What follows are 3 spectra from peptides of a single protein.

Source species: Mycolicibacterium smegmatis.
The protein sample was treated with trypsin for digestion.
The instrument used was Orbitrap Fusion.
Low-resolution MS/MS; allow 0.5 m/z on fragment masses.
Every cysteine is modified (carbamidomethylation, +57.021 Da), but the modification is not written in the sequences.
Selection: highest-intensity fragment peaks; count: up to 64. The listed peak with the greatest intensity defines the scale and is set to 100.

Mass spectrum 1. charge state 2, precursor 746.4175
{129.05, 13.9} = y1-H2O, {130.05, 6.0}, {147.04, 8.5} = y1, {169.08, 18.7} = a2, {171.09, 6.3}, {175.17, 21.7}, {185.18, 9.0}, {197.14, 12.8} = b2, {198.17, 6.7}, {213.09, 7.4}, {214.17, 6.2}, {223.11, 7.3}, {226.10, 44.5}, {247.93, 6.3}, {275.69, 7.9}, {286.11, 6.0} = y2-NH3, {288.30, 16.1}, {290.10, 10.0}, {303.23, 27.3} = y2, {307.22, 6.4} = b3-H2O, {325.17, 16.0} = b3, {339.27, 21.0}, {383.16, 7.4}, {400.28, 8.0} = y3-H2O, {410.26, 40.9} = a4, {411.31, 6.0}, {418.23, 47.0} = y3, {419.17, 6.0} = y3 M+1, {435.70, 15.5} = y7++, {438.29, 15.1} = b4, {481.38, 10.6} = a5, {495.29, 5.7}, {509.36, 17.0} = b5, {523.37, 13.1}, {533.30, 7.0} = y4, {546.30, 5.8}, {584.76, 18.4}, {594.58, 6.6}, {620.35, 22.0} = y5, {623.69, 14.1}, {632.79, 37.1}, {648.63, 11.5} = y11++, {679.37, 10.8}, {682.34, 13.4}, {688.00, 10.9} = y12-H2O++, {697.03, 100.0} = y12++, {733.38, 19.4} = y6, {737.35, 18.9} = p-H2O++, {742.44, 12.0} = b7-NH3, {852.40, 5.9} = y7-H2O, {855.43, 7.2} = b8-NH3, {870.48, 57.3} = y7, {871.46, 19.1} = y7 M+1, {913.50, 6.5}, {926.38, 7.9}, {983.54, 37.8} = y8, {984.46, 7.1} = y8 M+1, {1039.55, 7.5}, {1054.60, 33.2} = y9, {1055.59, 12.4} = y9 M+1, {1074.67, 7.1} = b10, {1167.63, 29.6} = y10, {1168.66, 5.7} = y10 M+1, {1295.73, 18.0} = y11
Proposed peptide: VPQLAIHLSDDRK
Posterior probability: 0.99

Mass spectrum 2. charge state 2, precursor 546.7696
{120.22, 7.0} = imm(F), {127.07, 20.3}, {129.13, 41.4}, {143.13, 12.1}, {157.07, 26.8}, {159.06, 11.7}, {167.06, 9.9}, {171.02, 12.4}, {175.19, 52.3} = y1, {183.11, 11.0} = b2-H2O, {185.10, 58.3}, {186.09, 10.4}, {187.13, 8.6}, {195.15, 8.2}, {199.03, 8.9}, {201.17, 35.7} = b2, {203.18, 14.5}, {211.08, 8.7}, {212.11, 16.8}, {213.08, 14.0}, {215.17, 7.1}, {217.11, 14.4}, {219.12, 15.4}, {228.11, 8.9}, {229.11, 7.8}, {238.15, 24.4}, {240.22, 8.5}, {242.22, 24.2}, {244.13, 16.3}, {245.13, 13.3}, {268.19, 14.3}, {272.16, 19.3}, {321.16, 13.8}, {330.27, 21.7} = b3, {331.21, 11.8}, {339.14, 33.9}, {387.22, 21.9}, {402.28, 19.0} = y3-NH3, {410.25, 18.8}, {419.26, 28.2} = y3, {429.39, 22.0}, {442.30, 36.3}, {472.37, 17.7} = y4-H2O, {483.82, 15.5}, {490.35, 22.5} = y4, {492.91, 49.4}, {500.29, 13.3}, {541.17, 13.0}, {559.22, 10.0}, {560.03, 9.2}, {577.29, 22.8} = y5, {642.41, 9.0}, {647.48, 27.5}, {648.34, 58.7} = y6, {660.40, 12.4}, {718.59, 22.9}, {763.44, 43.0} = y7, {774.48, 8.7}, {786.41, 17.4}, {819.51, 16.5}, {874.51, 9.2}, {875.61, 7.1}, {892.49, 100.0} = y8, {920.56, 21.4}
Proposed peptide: TVEDASAPFR
Posterior probability: 0.99

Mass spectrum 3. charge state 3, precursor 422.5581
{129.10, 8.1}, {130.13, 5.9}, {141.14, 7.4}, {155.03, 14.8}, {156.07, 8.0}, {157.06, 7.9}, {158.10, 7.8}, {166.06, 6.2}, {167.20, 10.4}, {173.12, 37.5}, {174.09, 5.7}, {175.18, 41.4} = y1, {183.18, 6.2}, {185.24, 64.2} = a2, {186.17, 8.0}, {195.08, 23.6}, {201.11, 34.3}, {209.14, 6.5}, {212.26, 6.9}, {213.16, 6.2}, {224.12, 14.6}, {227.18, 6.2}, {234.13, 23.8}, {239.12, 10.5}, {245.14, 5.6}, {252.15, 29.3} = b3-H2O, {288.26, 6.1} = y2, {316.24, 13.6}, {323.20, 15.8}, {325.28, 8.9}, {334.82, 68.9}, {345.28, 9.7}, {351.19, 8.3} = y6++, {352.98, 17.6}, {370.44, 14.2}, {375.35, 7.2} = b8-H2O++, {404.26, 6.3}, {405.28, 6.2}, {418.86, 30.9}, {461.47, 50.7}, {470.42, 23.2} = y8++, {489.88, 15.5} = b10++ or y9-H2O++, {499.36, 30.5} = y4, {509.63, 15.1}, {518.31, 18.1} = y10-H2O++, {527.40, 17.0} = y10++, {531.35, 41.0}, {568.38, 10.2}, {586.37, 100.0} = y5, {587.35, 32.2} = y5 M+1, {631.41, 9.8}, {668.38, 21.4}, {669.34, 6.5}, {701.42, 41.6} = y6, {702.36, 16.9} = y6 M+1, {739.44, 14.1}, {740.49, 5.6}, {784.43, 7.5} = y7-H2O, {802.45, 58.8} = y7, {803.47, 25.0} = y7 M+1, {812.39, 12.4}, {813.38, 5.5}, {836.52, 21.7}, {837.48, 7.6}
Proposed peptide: IVGGHTDSPNLR
Posterior probability: 0.99

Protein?
Probable M18 family aminopeptidase 2 (apeB, I7FLC6).

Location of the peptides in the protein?
TVEDASAPFR (62-71), IVGGHTDSPNLR (72-83), VPQLAIHLSDDRK (147-159).

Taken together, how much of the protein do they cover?
covered=35; length=421 residues; coverage=8%